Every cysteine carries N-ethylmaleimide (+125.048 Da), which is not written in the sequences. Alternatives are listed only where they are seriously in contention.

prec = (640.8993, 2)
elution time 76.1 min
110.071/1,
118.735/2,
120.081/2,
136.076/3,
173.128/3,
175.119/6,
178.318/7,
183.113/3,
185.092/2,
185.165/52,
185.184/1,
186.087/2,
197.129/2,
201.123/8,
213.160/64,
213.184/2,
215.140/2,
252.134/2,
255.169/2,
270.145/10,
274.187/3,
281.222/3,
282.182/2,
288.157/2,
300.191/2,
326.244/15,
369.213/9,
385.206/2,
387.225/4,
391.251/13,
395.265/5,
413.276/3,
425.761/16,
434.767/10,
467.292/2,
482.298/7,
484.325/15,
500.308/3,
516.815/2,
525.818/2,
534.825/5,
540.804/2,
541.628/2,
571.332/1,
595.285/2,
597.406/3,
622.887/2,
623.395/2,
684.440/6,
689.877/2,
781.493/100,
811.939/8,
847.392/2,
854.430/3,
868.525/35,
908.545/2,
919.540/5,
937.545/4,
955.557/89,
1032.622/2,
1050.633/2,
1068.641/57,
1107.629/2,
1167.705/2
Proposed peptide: LVISSPSLPVLR (confidence 0.99)
Modified residues: none; Chemical formula: C59H105N15O16; Bonds covered: 9 of 11; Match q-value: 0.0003; Protein: Adenine DNA glycosylase (FGENESH: predicted gene_3.528, A0A0K3CG95); Taxon: Rhodotorula toruloides; Precursor neutral mass: 1279.784 Da; Residues the ladder does not order: P9-L11
Assigned peaks: 173.128: int IS-CO | 175.119: y1 | 183.113: int IS-H2O | 185.092: int SP | 185.165: a2 | 197.129: int PV | 201.123: int IS | 213.160: b2 | 270.145: int ISS-H2O | 282.182: int VIS-H2O | 288.157: int ISS | 300.191: int VIS | 326.244: b3 | 385.206: int ISSP | 387.225: int VISS | 391.251: y7++ | 395.265: b4-H2O | 413.276: b4 | 425.761: y8-H2O++ | 434.767: y8++ | 482.298: b5-H2O | 484.325: y4 | 500.308: b5 | 525.818: y10-H2O++ | 534.825: y10++ | 597.406: y5 | 684.440: y6 | 781.493: y7 | 868.525: y8 | 937.545: y9-H2O | 955.557: y9 | 1050.633: y10-H2O | 1068.641: y10 | 1167.705: y11

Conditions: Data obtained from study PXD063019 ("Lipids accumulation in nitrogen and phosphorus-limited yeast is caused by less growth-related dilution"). Species listed for the study: Yarrowia lipolytica and Rhodotorula toruloides. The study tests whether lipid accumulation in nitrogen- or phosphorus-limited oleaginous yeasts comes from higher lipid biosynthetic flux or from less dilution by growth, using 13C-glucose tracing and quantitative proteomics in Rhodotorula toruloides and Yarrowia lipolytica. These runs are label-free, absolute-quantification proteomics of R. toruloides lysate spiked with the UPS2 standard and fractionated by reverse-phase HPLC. Recorded for this sample: strain: IFO0880; material: cells; method: label-free data-dependent acquisition, Orbitrap Fusion Lumos. Digestion enzyme: trypsin. The peptide ions were fragmented by HCD.